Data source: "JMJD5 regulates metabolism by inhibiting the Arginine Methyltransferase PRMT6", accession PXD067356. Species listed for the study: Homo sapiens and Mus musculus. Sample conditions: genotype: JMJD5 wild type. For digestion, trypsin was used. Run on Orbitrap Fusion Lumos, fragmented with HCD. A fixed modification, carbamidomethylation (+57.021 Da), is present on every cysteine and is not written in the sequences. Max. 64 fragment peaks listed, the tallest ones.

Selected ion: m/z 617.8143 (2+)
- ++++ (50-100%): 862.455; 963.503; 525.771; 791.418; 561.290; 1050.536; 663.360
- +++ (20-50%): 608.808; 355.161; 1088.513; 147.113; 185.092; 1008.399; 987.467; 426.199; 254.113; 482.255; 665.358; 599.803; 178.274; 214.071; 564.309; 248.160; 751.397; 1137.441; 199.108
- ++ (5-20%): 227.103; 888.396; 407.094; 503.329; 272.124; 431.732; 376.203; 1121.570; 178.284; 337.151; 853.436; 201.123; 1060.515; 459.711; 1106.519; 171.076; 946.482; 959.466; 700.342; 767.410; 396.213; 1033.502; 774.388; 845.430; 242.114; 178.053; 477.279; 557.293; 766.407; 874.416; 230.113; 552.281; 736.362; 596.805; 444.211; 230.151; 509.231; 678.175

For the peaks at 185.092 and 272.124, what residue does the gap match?
The gap comes to 87.032. The residue that fits is serine (S), residue mass 87.032.

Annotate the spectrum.
y1: 147.11
y2: 248.16
y4: 503.33
y5: 663.36
y6: 791.42
y6++: 396.21
y7: 862.46
y7++: 431.73
y8: 963.50
y8++: 482.26
y9: 1050.54
y9++: 525.77
y10: 1121.57
y10++: 561.29
b2: 185.09
b3: 272.12
b5: 444.21
b8: 888.40
b9: 987.47
b10: 1088.51
y2-H2O: 230.15
y6-NH3: 774.39
y7-NH3: 845.43
y8-NH3: 946.48
y9-NH3: 1033.50
y10-H2O++: 552.28
b3-H2O: 254.11
b4-H2O: 355.16
b5-H2O: 426.20
a9: 959.47
a10: 1060.52
precursor-H2O++: 608.81
int(VT): 201.12

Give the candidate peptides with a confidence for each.
[Acetyl]-AASTAQCRVTK [0.99]

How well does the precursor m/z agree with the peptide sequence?
The calculated m/z comes out at 617.8141, for an error of +0.4 ppm.